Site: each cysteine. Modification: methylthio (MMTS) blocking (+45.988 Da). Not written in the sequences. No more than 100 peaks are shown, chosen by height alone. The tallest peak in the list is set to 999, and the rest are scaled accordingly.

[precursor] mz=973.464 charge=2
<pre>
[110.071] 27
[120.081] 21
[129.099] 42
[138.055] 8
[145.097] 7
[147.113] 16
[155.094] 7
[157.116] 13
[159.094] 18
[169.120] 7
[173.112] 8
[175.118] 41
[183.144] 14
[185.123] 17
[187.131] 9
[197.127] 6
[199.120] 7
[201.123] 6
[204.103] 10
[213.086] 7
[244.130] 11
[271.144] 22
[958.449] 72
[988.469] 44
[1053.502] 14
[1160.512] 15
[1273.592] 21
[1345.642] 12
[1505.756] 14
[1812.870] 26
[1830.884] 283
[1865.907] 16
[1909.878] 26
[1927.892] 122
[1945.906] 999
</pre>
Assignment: DGSRKELSDYLSCSLAR
Posterior probability: 0.90
Modifications: only the fixed ones | Monoisotopic mass: 1944.9033 Da | Matched intensity: 76% | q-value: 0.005 | Observed mass: 1944.913 Da | Order not fixed by the main ion series: G2-E6, S8-D9, Y10-A16
Interpreted peaks: y(1) at 175.118, y(8) at 958.449, y(10) at 1160.512, y(11) at 1273.592, y(16) at 1830.884, b(9) at 988.469, y(16)-H2O at 1812.870, precursor at 1945.906

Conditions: The sample under study is from Acipenser baerii. The sample: material: seminal plasma; treatment: LH-RH injection. Digest: trypsin. MS used: Orbitrap Exploris 480.